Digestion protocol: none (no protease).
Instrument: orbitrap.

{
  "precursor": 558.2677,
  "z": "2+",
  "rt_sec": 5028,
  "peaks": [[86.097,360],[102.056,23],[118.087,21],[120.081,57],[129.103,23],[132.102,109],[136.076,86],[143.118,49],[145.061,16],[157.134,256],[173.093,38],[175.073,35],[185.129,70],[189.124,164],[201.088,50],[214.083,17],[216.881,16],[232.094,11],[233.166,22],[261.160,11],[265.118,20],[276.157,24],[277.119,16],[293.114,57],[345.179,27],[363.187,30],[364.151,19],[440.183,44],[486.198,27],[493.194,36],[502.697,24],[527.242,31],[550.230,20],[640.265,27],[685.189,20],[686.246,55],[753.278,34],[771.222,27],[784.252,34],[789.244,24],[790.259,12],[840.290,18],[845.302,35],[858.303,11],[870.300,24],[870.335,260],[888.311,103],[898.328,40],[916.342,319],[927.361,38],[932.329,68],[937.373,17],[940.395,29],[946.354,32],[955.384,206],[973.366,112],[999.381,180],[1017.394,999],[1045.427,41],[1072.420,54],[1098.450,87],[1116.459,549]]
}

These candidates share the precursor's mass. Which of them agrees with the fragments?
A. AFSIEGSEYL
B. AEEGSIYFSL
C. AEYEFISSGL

Answer: C

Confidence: very strong, 99%
Assigned peaks:
m/z 132.102: y1 +L
m/z 189.124: y2 +G
m/z 276.157: y3 +S
m/z 363.187: y4 +S
m/z 201.088: b2 +AE
m/z 364.151: b3 +Y
m/z 493.194: b4 +E
m/z 640.265: b5 +F
m/z 345.179: y4-H2O
m/z 173.093: a2
m/z 86.097: imm L/I
m/z 102.056: imm E
m/z 120.081: imm F
m/z 136.076: imm Y